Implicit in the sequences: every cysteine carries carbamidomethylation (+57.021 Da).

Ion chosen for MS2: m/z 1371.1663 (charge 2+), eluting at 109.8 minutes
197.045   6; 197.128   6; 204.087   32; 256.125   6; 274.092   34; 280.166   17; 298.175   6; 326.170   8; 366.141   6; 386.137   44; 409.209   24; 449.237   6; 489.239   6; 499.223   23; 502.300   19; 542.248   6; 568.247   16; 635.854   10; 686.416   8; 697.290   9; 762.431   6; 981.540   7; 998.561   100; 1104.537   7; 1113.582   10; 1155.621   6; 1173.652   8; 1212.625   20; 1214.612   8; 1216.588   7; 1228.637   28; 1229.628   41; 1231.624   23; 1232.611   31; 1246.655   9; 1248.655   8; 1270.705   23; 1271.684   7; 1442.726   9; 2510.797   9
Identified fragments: 502.30 = y4 | 686.42 = y6 | 998.56 = y9 | 1113.58 = y10 | 1228.64 = y11 | 1442.73 = y13 | 386.14 = b3 | 499.22 = b4 | 981.54 = y9-NH3 | 568.25 = b5-H2O | 697.29 = b6-H2O | 280.17 = PLS-H2O internal | 298.18 = PLS internal | 326.17 = DPL internal
ID: (+42.01)-MDPLSELQDDLTLDDPSQALNQLK (90%)
Precursor mass error: +2.5 ppm
Share of listed intensity explained: 46%
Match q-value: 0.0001
Measured neutral mass: 2740.318 Da

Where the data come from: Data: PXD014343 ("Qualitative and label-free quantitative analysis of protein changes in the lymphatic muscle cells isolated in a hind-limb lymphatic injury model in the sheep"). The sample was taken from Ovis aries. In a sheep model of lymphatic injury, one of two parallel hind-limb lymphatic collecting vessels was ligated while the contralateral limb served as internal control. Lymphatic muscle cells were grown out from remodeled and control vessels, pooled by leg of origin across three sheep, and compared by label-free bottom-up proteomics to assess mitochondrial dysfunction and oxidative stress. Sample conditions: material: primary lymphatic muscle cells (cultured); medium: DMEM high glucose with 10% fetal bovine serum; pooling: cells pooled from three sheep by leg of origin. Protein digestion was performed with trypsin. These spectra were measured on Q Exactive.